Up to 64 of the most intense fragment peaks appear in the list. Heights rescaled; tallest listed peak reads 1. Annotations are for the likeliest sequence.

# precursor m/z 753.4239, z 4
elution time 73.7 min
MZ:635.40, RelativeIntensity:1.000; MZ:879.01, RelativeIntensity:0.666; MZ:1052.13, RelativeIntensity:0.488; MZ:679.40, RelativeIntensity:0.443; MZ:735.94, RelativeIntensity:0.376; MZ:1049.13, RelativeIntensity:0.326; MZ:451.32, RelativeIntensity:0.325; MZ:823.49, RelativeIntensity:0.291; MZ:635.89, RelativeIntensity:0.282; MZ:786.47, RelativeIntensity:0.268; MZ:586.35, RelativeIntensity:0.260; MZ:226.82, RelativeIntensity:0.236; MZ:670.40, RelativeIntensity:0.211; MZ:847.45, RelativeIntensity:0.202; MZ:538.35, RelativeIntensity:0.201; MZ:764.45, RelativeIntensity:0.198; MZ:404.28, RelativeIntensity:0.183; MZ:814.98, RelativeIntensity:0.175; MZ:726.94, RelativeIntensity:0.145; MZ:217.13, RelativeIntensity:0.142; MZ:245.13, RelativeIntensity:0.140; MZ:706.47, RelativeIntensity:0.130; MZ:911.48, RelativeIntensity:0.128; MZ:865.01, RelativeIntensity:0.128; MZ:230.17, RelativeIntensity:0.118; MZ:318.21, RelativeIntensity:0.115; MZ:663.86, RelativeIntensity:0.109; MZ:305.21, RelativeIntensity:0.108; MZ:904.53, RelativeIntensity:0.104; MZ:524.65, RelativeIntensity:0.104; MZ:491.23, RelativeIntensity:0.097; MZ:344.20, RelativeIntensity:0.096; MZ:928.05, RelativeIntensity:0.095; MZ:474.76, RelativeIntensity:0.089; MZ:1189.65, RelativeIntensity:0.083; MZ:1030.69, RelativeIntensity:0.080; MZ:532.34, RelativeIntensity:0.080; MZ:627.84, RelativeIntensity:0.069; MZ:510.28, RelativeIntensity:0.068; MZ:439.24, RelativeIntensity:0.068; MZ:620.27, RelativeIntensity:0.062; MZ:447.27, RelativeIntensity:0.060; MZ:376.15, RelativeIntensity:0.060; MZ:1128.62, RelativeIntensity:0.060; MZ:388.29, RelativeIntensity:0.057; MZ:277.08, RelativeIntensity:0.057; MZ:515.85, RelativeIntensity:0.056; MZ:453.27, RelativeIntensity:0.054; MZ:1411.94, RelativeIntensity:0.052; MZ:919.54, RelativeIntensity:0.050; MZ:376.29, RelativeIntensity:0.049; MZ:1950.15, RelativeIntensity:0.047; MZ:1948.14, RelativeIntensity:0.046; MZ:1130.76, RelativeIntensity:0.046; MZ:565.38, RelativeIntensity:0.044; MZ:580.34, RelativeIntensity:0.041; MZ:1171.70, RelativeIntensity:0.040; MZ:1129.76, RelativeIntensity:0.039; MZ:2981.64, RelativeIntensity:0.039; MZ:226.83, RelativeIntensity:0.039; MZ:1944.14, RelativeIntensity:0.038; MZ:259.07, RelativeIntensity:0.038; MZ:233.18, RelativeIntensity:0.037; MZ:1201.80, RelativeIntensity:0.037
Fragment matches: 451.32 [y1], 538.35 [y2], 635.40 [y3], 318.21 [y3++], 764.45 [y4], 911.48 [y5], 627.84 [y8++], 1171.70 [b5], 586.35 [b5++], 635.89 [b6++], 679.40 [b7++], 735.94 [b8++], 786.47 [b9++], 814.98 [b10++], 879.01 [b11++], 670.40 [b7-H2O++], 726.94 [b8-H2O++], 217.13 [internal PF-CO], 245.13 [internal PF], 259.07 [internal M[+15.9949]E-H2O], 277.08 [internal M[+15.9949]E], 344.20 [internal PFV], 376.15 [internal VM[+15.9949]E], 491.23 [internal PFVM[+15.9949]], 620.27 [internal PFVM[+15.9949]E], 305.21 [cleaved tag]
First choice: [+304.2071]-K[+304.2071]FTGEVSLTGQPFVM[+15.9949]EPSK[+304.2071], confident, 99%
Elemental formula: C118[13C]21H223N25[15N]6O39S | Mass error: -0.1 ppm | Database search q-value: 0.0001 | Measured neutral mass: 3009.666 Da
Probably mixed in: [+304.2071]-VQGEEPLAVFK[+304.2071]K[+304.2071] (3+), giving 532.34 [b2], 847.45 [b5], 1030.69 [y3], 1128.62 [b8], 1129.76 [y4]

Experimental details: Protein digestion was performed with trypsin. Instrument = Orbitrap Fusion Lumos.